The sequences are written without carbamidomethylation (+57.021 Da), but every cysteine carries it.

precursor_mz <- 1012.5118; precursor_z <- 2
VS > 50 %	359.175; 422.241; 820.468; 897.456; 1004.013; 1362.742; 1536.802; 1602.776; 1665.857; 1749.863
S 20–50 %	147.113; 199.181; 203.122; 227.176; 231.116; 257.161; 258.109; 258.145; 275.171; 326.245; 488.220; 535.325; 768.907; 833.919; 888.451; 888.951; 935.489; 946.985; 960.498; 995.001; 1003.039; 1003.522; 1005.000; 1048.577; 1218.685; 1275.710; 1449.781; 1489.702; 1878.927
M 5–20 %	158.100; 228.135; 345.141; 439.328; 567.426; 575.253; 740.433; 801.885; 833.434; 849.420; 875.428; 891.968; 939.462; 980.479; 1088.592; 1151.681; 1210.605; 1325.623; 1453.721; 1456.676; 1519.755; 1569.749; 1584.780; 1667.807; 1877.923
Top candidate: MVQESSSGGLLDRELFQK
Estimated probability: 99%
Theoretical neutral mass: 2023.0044 Da | Share of listed intensity explained: 84% | Cleavages seen: 15 of 17 | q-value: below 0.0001 | Protein's organism: Mus musculus | Neutral mass: 2023.009 Da
Peaks accounted for:
147.11	y1
275.17	y2
422.24	y3
535.33	y4
820.47	y6
935.49	y7
1048.58	y8
1218.69	y10
1275.71	y11
1362.74	y12
1449.78	y13
1536.80	y14
768.91	y14^2
1665.86	y15
833.43	y15^2
897.46	y16^2
946.99	y17^2
231.12	b2
359.18	b3
488.22	b4
575.25	b5
1489.70	b14
1602.78	b15
801.89	b15^2
1749.86	b16
875.43	b16^2
1877.92	b17
939.46	b17^2
257.16	y2-H2O
258.15	y2-NH3
1519.76	y14-NH3
888.45	y16-H2O^2
888.95	y16-NH3^2
1584.78	b15-H2O
203.12	a2
1003.52	precursor-H2O^2
1004.01	precursor-NH3^2
199.18	int LL-CO
227.18	int LL
228.14	int VQ
258.11	int QE
345.14	int QES
1878.93	b17 isotope

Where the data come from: The sample under study is from Mus musculus. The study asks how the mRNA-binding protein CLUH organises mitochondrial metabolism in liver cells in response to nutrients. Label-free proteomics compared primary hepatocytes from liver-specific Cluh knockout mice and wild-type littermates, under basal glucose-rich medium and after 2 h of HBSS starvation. Cleaved with trypsin. The mass spectrometer used was Q Exactive, with HCD as the fragmentation method.